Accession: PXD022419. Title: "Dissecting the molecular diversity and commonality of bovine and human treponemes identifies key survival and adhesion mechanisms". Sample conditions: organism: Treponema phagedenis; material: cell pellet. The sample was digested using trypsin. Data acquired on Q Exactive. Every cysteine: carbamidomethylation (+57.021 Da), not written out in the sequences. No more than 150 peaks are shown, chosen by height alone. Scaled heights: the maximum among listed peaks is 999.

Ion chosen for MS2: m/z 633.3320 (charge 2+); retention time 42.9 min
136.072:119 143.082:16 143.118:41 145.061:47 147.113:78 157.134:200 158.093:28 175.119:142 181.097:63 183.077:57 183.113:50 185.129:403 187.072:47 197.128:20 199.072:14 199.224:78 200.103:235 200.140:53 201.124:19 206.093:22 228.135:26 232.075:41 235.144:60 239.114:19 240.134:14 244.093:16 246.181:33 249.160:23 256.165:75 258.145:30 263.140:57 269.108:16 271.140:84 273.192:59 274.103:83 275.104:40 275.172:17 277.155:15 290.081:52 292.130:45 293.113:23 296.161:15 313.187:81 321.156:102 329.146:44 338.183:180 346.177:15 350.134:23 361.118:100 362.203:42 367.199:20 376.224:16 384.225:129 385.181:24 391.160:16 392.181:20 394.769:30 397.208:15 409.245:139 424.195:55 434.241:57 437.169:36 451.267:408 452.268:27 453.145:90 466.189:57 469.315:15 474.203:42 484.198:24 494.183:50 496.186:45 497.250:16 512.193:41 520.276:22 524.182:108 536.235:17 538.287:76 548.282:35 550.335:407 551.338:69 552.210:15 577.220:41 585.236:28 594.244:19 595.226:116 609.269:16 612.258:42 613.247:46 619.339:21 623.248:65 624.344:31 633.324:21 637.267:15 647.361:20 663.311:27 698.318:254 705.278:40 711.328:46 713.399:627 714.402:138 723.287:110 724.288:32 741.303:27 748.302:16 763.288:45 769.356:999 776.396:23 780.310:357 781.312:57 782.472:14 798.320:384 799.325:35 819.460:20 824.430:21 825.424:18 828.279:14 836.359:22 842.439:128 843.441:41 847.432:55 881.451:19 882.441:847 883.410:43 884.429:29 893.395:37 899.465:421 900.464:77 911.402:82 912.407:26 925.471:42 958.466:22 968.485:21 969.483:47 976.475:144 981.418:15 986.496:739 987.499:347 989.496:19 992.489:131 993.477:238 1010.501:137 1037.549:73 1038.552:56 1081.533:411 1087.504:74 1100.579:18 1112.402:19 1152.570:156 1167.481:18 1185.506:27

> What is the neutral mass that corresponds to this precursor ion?
1264.649 Da [(m/z − 1.00728) × 2].

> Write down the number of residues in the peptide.
11 residues in total.

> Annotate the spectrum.
* 147.113 = y1 +K
* 246.181 = y2 +V
* 409.245 = y3 +Y
* 538.287 = y4 +E
* 698.318 = y5 +C
* 769.356 = y6 +A
* 385.181 = y6++
* 882.441 = y7 +I
* 1010.501 = y8 +Q
* 1081.533 = y9 +A
* 1152.570 = y10 +A
* 185.129 = b2 +LA
* 256.165 = b3 +A
* 384.225 = b4 +Q
* 520.276 = y4-H2O
* 992.489 = y8-H2O
* 993.477 = y8-NH3
* 367.199 = b4-NH3
* 550.335 = b6-H2O
* 157.134 = a2
* 271.140 = int. AAQ
* 313.187 = int. AQI
* 361.118 = int. ACE
* 392.181 = int. EYV
* 453.145 = int. CEY
* 474.203 = int. IACE
* 524.182 = int. ACEY
* 552.210 = int. CEYV
* 551.338 = b6-H2O M+1

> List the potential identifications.
#1 LAAQIACEYVK, 99%